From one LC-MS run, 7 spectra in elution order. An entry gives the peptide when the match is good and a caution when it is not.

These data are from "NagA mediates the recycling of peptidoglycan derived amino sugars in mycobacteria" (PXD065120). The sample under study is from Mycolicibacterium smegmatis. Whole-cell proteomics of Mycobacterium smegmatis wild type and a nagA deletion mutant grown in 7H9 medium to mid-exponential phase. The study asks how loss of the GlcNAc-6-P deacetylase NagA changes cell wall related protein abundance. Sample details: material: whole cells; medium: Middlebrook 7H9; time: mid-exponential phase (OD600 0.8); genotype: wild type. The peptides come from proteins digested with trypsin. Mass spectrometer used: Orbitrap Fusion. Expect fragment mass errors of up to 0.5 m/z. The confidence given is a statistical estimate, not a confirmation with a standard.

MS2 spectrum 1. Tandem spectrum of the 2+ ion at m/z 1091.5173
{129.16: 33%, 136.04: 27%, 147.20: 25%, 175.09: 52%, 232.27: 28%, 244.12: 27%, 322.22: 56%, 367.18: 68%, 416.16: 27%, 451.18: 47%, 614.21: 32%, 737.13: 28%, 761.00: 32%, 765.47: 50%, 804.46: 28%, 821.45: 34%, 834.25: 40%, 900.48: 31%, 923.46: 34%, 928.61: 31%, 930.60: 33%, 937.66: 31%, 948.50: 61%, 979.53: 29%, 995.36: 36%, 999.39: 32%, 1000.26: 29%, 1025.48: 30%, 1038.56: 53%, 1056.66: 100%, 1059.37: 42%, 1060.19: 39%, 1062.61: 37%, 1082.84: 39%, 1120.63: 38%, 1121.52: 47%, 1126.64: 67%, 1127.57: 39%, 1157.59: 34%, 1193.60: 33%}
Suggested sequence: IAHEYM[+15.9949]IDHGAYPSTLGYK (firm)
Molecular formula: C99H144N24O30S
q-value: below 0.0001
Species: Mycolicibacterium smegmatis
Neutral mass: 2181.020 Da
Stretches of unproven order: I1-H3, M6-D8, P13-L16, G17-Y18
Peak labels: 129.16: y1-H2O | 136.04: imm(Y) | 147.20: y1 | 322.22: b3 | 367.18: y3 | 451.18: b4 | 614.21: b5 | 765.47: y7 | 928.61: y8 | 999.39: y9 | 1056.66: y10 | 1082.84: p-H2O^2 | 1126.64: b9 | 1127.57: b9+i | 1193.60: y11

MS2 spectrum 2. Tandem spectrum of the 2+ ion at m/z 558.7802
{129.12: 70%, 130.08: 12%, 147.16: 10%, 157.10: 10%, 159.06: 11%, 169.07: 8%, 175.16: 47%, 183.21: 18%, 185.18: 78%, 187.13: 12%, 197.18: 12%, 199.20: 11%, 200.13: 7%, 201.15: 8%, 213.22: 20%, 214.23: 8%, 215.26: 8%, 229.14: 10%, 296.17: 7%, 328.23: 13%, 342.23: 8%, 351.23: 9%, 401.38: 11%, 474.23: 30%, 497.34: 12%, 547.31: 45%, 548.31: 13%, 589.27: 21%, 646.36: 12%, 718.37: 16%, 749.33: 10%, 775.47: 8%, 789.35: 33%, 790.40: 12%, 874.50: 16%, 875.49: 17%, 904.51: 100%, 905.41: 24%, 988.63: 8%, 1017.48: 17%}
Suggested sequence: VLDAEDALDR (firm)
Molecular formula: C46H77N13O19
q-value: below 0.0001
Species: Mycolicibacterium smegmatis
Neutral mass: 1115.546 Da
Stretches of unproven order: A7-D9
Peak labels: 157.10: y1-H2O | 175.16: y1 | 185.18: a2 | 213.22: b2 | 328.23: b3 | 474.23: y4 | 589.27: y5 | 718.37: y6 | 789.35: y7 | 790.40: y7+i | 904.51: y8 | 905.41: y8+i | 1017.48: y9

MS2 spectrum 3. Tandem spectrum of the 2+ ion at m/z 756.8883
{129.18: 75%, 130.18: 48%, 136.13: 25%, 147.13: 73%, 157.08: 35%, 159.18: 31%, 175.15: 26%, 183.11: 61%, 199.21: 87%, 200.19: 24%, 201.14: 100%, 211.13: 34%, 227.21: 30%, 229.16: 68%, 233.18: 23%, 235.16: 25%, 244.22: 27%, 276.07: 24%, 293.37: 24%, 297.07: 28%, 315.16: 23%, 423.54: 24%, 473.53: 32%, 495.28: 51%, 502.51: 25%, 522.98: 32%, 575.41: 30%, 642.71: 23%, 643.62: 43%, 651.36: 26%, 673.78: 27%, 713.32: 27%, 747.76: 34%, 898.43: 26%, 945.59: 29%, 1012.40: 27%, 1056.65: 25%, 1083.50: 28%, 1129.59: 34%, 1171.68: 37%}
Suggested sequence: EVLDQYSRDFIK (good)
Molecular formula: C68H105N17O22
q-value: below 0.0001
Species: Mycolicibacterium smegmatis
Neutral mass: 1511.762 Da
Stretches of unproven order: E1-V2, Q5-I11
Peak labels: 129.18: y1-H2O | 136.13: imm(Y) | 147.13: y1 | 201.14: a2 | 211.13: b2-H2O | 229.16: b2 | 642.71: y10^2 | 747.76: p-H2O^2 | 1056.65: y8 | 1171.68: y9

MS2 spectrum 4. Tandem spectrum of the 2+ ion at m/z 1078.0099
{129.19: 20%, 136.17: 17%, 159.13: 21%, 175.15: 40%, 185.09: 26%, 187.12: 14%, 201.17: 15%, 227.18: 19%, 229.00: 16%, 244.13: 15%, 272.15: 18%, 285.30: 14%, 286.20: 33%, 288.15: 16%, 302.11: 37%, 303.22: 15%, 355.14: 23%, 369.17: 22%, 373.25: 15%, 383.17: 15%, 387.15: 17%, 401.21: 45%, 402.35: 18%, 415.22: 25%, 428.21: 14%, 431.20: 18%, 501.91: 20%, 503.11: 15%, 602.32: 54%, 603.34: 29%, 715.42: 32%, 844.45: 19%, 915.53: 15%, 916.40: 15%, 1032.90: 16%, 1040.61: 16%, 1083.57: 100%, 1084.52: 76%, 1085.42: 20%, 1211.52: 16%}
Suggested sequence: IDGEVWDEQPAAELPMAQR (firm)
Molecular formula: C93H143N25O32S
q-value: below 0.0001
Species: Mycolicibacterium smegmatis
Neutral mass: 2154.005 Da
Stretches of unproven order: I1-D2, V5-E8, P10-A11, P15-A17
Peak labels: 159.13: imm(W) | 175.15: y1 | 201.17: a2 | 229.00: b2 | 286.20: b3 | 303.22: y2 | 387.15: a4 | 415.22: b4 | 602.32: y5 | 715.42: y6 | 844.45: y7 | 915.53: y8 | 1083.57: y10 | 1084.52: y10+i | 1211.52: y11

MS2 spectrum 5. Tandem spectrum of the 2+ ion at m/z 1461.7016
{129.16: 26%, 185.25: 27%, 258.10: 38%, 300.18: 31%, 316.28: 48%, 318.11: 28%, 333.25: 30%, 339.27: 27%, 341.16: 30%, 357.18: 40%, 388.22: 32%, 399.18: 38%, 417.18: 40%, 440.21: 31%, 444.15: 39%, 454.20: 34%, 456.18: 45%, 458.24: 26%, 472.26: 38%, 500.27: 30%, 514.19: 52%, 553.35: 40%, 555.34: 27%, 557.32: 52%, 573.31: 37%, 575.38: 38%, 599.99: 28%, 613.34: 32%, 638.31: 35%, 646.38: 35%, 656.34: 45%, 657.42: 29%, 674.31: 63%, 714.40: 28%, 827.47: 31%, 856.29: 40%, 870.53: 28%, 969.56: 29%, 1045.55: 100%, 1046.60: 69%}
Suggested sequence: TTDVTGVVTLPEGTEMVM[+15.9949]PGDNTDISVK (speculative); or TTDVTGVVTLPEGTEM[+15.9949]VMPGDNTDISVK (speculative)
The site of the modification is ambiguous.
Neutral mass: 2921.389 Da
Peak labels (top candidate): 129.16: y1-H2O | 185.25: b2-H2O | 300.18: b3-H2O | 318.11: b3 | 333.25: y3 | 399.18: b4-H2O | 417.18: b4 | 500.27: b5-H2O | 557.32: b6-H2O | 575.38: b6 | 656.34: b7-H2O | 674.31: b7 | 969.56: b10-H2O | 1045.55: y10 | 1046.60: y10+i

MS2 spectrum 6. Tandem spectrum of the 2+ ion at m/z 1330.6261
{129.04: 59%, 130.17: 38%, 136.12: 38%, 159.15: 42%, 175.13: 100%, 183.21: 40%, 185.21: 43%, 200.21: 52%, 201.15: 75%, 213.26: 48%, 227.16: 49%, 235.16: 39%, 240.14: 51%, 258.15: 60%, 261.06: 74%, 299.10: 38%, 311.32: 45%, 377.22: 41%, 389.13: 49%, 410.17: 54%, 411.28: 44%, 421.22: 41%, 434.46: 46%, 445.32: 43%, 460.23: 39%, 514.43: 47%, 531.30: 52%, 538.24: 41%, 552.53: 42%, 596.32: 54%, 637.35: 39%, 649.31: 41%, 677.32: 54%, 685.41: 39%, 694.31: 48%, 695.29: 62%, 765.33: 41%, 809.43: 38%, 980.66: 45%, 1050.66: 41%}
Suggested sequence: AYMEQAVWAPYGNEQLATFLSDR (good)
Molecular formula: C120H174N30O37S
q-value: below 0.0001
Species: Mycolicibacterium smegmatis
Neutral mass: 2659.238 Da
Stretches of unproven order: A1-Y2, M3-A6, V7-L16, A17-T18, F19-L20, S21-D22
Peak labels: 136.12: imm(Y) | 159.15: imm(W) | 175.13: y1 | 235.16: b2 | 377.22: y3 | 637.35: y5 | 694.31: b6 | 809.43: y7 | 1050.66: y9 or b9

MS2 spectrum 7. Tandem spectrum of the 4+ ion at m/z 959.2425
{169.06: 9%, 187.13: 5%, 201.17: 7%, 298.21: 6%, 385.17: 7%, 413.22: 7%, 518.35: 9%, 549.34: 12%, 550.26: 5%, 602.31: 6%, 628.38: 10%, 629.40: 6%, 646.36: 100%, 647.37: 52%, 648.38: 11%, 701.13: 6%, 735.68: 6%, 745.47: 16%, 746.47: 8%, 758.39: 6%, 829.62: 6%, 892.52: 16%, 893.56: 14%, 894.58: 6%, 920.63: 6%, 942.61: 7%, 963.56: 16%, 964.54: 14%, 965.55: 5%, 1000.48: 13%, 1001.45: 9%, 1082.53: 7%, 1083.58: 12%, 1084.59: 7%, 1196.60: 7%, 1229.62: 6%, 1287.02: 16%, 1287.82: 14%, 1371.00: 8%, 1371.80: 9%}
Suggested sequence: DKDGNDIELPVFGSVAEAIKETGADVSIAFVPPAFSK (good)
Molecular formula: C173H269N41O57
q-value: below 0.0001
Species: Mycolicibacterium smegmatis
Neutral mass: 3832.941 Da
Stretches of unproven order: D1-I7, E8-L9, P10-V11, F12-A16, E17-D25, V26-I28, P33-K37
Peak labels: 549.34: y5 | 550.26: y5+i | 628.38: y6-H2O | 646.36: y6 | 647.37: y6+i | 745.47: y7 | 746.47: y7+i | 758.39: b7 | 829.62: b16^2 | 892.52: y8 | 920.63: b18-H2O^2 | 963.56: y9 | 1000.48: b9 | 1001.45: b9+i | 1196.60: b11 | 1287.02: b25^2 | 1371.00: b27-H2O^2 or b27-NH3^2